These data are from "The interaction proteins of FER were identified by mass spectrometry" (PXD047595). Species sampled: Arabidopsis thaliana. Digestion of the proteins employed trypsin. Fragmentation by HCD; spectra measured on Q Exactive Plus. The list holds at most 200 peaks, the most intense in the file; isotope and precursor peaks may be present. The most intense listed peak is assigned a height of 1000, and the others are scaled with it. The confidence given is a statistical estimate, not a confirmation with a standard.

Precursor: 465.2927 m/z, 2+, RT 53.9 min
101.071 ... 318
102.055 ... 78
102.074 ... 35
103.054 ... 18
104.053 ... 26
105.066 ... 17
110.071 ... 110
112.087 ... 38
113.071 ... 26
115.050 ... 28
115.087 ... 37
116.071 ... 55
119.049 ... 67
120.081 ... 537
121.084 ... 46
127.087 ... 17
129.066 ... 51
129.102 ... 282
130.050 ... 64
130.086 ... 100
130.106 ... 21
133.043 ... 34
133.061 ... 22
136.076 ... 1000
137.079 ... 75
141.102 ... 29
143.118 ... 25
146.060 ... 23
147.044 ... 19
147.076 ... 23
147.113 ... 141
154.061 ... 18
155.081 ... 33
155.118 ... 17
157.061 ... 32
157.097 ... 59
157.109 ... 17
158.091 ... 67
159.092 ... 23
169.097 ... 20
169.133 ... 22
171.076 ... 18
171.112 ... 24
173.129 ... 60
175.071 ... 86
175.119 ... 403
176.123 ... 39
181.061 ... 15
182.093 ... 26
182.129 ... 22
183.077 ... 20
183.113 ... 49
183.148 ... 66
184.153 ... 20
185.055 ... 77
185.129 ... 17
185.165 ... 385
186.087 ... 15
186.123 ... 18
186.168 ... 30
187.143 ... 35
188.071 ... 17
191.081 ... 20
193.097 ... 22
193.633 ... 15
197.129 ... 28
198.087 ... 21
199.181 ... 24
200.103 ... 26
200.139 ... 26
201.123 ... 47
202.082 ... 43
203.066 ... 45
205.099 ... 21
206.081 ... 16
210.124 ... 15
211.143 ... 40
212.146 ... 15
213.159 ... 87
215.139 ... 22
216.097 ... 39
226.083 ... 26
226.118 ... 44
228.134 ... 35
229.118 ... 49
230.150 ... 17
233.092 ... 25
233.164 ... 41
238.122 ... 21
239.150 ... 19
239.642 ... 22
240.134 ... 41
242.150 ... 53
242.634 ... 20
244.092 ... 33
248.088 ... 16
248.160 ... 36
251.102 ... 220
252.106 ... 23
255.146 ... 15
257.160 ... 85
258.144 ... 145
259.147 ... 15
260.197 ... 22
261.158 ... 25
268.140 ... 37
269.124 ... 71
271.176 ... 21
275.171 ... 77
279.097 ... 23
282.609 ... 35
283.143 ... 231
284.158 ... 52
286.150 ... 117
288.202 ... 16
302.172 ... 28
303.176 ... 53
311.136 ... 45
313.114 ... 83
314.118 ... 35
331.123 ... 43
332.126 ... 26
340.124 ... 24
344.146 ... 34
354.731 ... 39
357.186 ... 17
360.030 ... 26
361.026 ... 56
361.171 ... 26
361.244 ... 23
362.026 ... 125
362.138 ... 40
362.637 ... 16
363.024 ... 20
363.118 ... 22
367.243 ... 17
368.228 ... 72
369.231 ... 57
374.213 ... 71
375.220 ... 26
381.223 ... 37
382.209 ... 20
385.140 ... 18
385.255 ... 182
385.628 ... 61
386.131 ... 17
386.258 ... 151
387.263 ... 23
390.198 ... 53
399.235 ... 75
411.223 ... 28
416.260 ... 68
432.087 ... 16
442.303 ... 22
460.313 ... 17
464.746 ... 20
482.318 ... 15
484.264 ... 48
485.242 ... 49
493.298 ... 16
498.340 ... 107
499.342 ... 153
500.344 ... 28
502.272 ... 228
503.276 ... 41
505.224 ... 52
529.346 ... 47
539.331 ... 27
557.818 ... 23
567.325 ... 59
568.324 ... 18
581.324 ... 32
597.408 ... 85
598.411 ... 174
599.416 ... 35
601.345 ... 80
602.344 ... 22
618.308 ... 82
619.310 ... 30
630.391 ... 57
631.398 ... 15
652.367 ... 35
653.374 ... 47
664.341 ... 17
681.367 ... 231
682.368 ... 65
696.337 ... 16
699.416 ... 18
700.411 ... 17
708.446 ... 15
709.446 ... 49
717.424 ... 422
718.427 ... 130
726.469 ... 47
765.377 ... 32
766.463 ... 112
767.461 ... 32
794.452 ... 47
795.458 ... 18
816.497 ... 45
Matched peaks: 175.119 y1, 303.176 y2, 416.260 y3, 529.346 y4, 630.391 y5, 717.424 y6, 816.497 y7, 213.159 b2, 157.109 y1-H2O, 158.091 y1-NH3, 286.150 y2-NH3, 399.235 y3-NH3, 699.416 y6-H2O, 185.165 a2, 101.071 imm. Q, 112.087 imm. R-NH3, 102.074 imm. Q isotope, 176.123 y1 isotope, 186.168 a2 isotope, 631.398 y5 isotope, 718.427 y6 isotope
Peptide matches:
1) LVSTIIQR (secure, 99%)
Elemental formula: C41H76N12O12 | Monoisotopic mass: 928.5706 Da | Error: +0.3 ppm | Termini: one end was not made by the enzyme